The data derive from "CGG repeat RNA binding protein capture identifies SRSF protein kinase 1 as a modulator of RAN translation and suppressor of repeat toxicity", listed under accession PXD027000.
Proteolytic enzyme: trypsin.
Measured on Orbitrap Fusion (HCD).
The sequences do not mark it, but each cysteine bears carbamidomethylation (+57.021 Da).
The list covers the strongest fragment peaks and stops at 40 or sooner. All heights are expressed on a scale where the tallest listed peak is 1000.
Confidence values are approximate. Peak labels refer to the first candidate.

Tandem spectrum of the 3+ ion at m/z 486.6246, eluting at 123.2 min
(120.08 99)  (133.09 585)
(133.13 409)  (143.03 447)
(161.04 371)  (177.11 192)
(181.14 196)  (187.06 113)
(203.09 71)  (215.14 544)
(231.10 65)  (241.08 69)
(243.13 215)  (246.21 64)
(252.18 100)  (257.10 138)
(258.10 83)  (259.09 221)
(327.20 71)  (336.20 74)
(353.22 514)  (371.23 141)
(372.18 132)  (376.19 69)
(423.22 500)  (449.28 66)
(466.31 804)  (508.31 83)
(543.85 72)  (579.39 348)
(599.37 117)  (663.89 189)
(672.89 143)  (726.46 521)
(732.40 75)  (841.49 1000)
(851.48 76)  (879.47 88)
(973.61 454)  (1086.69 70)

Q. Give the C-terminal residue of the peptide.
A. R (arginine).

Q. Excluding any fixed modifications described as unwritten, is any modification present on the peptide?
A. Reportable modification: yes; a SILAC label on K5 and a heavy SILAC label on R12.

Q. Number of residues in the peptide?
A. Residue count: 12.

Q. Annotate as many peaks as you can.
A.
ion	m/z
y1	181.14
y2	252.18
y3	353.22
y4	466.31
y5	579.39
y6	726.46
y7	841.49
y8	973.61
y9	1086.69
y9^2+	543.85
y11^2+	672.89
b2	243.13
b3	372.18
b6	732.40
b7	879.47
y3-17	336.20
y4-17	449.28
y11-18^2+	663.89
b5-18	599.37
a2	215.14
a7	851.48
int. EE-28	231.10
int. EE-18	241.08
int. IK[+4.0251]	246.21
int. EE	259.09
int. DFL	376.19
int. IK[+4.0251]DF	508.31
imm(F)	120.08

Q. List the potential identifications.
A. IEEIK[+4.0251]DFLLTAR[+6.0201] (prob. 99%)

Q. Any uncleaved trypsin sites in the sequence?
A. There are none.

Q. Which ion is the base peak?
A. The ion at m/z 841.49 is y7, corresponding to the last 7 residues (DFLLTAR), charge 1+.

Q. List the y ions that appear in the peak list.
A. y1, y2, y3, y4, y5, y6, y7, y8, y9 and y11.

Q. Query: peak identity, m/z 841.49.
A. The signal at m/z 841.49 is annotated y7: the last 7 residues (DFLLTAR), charge 1+.